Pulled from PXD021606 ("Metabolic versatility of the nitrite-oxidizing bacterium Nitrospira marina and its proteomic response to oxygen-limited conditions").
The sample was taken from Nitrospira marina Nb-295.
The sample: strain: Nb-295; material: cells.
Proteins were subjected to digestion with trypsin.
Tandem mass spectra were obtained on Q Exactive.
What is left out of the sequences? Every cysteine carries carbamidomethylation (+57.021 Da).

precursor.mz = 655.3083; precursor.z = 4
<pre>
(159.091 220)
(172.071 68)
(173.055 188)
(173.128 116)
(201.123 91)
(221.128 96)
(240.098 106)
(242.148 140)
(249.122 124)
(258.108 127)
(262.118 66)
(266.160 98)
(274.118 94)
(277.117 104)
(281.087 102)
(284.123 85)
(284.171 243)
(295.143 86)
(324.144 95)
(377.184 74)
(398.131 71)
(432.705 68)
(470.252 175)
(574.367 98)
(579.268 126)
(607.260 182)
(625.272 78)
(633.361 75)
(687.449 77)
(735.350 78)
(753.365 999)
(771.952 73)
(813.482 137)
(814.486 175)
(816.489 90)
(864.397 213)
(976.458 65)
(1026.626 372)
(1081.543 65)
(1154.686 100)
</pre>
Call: GDGNAFNLKDDWGFSIQPADWHK (confidence 0.90)
Explained intensity: 59%
Backbone bonds with an ion: 6 of 22
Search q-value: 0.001
Residues whose order the peaks leave open: G1-D2, G3-A5, F6-F14, S15-Q17, P18-D20, H22-K23
Fragment ions: imm. W 159.091; int(GN) 172.071; b2 173.055; int(SI-CO) 173.128; int(SI) 201.123; int(IQ) 242.148; int(FN) 262.118; y2-H2O 266.160; int(PAD) 284.123; y2 284.171; int(WH) 324.144; y6++ 377.184; b5-NH3 398.131; y7-NH3++ 432.705; y3 470.252; int(PADWH) 607.260; y18+++ 735.350; y6 753.365; y7-NH3 864.397; y9 1081.543